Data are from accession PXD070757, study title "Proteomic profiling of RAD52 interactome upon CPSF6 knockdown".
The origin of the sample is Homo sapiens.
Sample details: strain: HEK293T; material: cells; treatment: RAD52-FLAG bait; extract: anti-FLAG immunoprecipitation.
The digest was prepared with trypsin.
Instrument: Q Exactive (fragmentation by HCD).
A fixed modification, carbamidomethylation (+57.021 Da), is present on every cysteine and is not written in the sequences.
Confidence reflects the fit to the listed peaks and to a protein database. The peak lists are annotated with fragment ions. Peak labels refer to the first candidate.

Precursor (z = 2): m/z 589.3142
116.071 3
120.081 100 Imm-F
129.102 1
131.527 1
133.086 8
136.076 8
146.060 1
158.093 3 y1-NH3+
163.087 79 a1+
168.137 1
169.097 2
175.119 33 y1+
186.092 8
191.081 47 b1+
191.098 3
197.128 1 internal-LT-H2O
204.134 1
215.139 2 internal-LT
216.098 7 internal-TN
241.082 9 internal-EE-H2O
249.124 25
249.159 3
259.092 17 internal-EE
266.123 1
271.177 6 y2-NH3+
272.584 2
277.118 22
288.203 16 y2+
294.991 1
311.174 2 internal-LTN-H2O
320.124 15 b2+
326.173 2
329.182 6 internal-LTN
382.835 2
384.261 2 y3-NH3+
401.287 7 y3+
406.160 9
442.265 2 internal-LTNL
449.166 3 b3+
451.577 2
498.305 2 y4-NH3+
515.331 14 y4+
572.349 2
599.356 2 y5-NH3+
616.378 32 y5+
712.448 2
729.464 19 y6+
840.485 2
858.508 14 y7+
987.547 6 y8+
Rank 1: [Carbamyl]-FEELTNLIR, probability 0.90
Modified residues: carbamylation on the N-terminus
Formula: C52H84N14O17
Theoretical neutral mass: 1176.6139 Da
Mass error: -0.0 ppm
Intensity explained: 80%
Bonds covered: 8 of 8
Measured neutral mass: 1176.614 Da